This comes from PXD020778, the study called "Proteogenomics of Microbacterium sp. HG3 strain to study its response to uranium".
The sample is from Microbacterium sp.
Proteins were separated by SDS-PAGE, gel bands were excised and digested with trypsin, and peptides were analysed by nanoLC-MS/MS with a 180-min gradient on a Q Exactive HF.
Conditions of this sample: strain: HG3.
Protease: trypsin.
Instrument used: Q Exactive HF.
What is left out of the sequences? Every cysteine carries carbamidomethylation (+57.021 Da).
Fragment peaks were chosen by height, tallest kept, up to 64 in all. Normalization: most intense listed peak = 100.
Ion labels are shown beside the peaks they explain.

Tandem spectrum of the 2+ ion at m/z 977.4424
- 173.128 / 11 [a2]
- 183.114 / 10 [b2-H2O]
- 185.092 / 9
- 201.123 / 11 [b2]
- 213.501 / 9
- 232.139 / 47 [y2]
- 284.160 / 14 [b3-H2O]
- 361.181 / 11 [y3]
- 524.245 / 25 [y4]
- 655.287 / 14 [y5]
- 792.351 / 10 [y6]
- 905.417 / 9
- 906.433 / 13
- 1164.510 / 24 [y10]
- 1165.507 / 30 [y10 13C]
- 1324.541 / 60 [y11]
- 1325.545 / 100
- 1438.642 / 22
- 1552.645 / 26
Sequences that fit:
1. VTTTNICGSDLHMYEGR, probability 0.99
Mods: only the fixed ones; Calculated mass: 1952.8720 Da; Bonds covered: 8 of 16; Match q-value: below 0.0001; Order not shown by the fragments: V1-T2, T3-I6, G8-L11, G16-R17